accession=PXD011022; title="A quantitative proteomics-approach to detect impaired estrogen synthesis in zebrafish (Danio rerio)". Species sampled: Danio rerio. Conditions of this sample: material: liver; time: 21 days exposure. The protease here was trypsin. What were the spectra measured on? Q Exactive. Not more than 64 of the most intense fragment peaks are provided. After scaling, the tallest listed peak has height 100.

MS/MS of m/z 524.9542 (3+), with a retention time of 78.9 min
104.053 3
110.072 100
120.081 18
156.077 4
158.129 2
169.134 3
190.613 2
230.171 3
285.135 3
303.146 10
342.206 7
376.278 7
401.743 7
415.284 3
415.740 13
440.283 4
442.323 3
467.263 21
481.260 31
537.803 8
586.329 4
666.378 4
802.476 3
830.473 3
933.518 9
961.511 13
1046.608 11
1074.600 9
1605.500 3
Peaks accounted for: 104.053 (imm M); 110.072 (imm H); 120.081 (imm F); 230.171 (whole tag); 285.135 (y2-H2O); 303.146 (y2); 342.206 (b4 2+); 415.740 (b5 2+); 440.283 (b2-NH3); 481.260 (b6 2+); 537.803 (b7 2+); 586.329 (b8 2+); 666.378 (b4-NH3); 802.476 (a5); 830.473 (b5); 933.518 (a6); 961.511 (b6); 1046.608 (a7); 1074.600 (b7)
Possible sequences:
1) [+229.1629]-ARPEFMLPVHF [confident]
Modified residues: a TMT 6/10/11-plex tag on the N-terminus | Monoisotopic mass: 1571.8485 Da | Intensity explained: 82% | Protein: Alpha-1,4 glucan phosphorylase (pygl, Q5RKM9) | Organism: Danio rerio | Observed mass: 1571.841 Da